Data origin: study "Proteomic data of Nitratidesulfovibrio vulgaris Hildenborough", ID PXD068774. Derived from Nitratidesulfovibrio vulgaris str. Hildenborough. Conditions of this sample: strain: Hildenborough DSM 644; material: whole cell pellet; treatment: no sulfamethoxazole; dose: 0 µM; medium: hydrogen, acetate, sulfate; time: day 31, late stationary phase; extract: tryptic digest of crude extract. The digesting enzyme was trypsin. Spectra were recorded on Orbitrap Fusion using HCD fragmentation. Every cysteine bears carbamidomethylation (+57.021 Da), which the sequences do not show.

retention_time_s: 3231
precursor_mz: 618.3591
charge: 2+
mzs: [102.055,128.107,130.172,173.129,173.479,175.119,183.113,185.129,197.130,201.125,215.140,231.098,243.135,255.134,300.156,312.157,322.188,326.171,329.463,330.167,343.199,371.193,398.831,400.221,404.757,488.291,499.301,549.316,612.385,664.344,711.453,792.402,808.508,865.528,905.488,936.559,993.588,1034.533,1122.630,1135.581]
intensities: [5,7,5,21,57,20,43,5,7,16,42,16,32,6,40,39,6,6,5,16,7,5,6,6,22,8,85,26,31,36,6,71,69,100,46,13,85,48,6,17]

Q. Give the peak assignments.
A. {"y1": 175.119, "y4": 499.301, "y5": 612.385, "y6": 711.453, "y7": 808.508, "y7++": 404.757, "y8": 865.528, "y9": 936.559, "y10": 993.588, "y11": 1122.630, "b2": 243.135, "b3": 300.156, "b4": 371.193, "a2": 215.140, "a4": 343.199, "int. PV": 197.130, "imm(E)": 102.055}

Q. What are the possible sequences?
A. LEGAGPVLPQVR [99%]
Probably co-isolated: VTEIQDNLFR (2+, m/z 617.82): b2 201.125, y2 322.188, b3 330.167, y4 549.316, y5 664.344, y6 792.402, y7 905.488, y8 1034.533, y9 1135.581